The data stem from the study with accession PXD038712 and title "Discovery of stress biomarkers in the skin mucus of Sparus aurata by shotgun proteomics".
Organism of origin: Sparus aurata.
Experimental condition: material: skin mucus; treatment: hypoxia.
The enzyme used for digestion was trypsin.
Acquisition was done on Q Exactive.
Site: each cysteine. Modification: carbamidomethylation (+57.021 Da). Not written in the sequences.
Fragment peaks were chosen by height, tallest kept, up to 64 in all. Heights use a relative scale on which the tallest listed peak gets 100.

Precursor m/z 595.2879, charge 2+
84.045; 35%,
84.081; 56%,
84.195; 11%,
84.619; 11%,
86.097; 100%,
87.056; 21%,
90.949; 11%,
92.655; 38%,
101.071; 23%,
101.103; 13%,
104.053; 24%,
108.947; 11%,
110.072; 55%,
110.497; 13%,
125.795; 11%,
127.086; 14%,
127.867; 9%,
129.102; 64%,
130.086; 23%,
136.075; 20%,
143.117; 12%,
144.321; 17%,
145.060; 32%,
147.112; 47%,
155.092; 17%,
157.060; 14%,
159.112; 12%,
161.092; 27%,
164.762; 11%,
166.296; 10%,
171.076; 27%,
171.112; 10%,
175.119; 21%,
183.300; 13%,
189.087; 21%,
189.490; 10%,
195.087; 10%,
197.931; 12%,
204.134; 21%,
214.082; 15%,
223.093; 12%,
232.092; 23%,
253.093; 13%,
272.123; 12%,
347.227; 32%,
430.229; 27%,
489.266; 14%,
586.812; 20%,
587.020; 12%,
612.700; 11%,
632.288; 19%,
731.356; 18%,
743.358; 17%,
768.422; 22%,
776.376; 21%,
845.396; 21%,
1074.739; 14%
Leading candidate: SSGLNVDSPEGK (99%)
Modified residues: none
Elemental formula: C48H80N14O21
Calculated monoisotopic mass: 1188.5622 Da
Share of listed intensity explained: 41%
Fragment ions:
Imm-E-18: 84.045
Imm-K-17: 84.081
Imm-L/I: 86.097
Imm-N: 87.056
y1-18: 129.102
y1-17: 130.086
y1: 147.112
b2-18: 157.060
y2: 204.134
b3-18: 214.082
b3: 232.092
y4: 430.229
y6: 632.288
y7: 731.356
y8: 845.396